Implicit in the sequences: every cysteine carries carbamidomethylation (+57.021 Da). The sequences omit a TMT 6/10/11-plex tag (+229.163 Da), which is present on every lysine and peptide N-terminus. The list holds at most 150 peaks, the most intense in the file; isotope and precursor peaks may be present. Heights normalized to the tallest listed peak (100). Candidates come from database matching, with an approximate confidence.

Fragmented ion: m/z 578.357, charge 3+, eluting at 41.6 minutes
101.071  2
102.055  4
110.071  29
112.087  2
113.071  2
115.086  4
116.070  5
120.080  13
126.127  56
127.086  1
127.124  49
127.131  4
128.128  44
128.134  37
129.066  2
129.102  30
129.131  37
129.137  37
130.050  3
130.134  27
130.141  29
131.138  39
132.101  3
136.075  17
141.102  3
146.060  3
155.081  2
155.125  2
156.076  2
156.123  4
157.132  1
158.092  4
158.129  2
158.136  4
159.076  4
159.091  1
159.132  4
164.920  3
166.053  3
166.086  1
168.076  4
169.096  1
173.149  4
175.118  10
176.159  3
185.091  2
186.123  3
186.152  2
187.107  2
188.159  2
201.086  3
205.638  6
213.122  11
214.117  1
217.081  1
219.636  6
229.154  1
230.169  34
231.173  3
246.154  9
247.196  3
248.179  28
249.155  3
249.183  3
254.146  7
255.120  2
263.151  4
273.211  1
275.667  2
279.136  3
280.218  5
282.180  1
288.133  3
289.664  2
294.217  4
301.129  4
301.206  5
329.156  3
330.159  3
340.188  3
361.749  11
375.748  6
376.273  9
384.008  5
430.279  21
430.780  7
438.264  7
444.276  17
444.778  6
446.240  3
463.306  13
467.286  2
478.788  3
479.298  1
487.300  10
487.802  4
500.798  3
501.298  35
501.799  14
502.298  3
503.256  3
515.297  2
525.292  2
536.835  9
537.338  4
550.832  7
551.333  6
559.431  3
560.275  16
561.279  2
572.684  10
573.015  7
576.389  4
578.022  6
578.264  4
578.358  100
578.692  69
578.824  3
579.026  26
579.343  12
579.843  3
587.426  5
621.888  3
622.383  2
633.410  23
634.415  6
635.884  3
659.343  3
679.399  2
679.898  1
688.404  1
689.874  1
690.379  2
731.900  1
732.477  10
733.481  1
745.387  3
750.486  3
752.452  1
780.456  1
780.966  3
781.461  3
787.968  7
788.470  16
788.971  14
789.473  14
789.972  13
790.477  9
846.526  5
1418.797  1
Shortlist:
- KYHNVGLSK (0.99)
Mods: only the fixed ones
Theoretical neutral mass: 1732.0604 Da
Backbone bonds with an ion: 8 of 8
Protein: Heterogeneous nuclear ribonucleoprotein D0 (Hnrnpd, Q60668)
Protein positions: 243-251
Organism: Mus musculus
Explained peaks:
mz,ion
376.27,y1
463.31,y2
576.39,y3
633.41,y4
732.48,y5
846.53,y6
587.43,b1
294.22,b1^2+
750.49,b2
375.75,b2^2+
444.28,b3^2+
501.30,b4^2+
550.83,b5^2+
635.88,b7^2+
679.40,b8^2+
559.43,a1
572.68,prec-NH3^3+
578.36,prec^3+
110.07,immonium H
136.08,immonium Y
230.17,cleaved tag
126.13,reporter
127.12,reporter
127.13,reporter
128.13,reporter
128.13,reporter
129.13,reporter
129.14,reporter
130.13,reporter
130.14,reporter
131.14,reporter
231.17,cleaved tag iso1
444.78,b3^2+ iso1
501.80,b4^2+ iso1
502.30,b4^2+ iso2
551.33,b5^2+ iso1
573.02,prec-NH3^3+ iso1
578.69,prec^3+ iso1
579.03,prec^3+ iso2
634.42,y4 iso1
679.90,b8^2+ iso1
733.48,y5 iso1

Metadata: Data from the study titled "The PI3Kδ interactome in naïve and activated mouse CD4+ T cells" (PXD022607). The sample was prepared from Mus musculus. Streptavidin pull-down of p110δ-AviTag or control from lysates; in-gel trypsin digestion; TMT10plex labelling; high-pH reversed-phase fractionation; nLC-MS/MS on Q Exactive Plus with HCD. Sample conditions: material: CD4+ T cell blasts; extract: streptavidin affinity purification; mixed: p110δ-AviTag vs control pull-down, unstimulated vs TCR-stimulated. Protease: trypsin. Instrument used: Q Exactive Plus. Fragmentation used: HCD.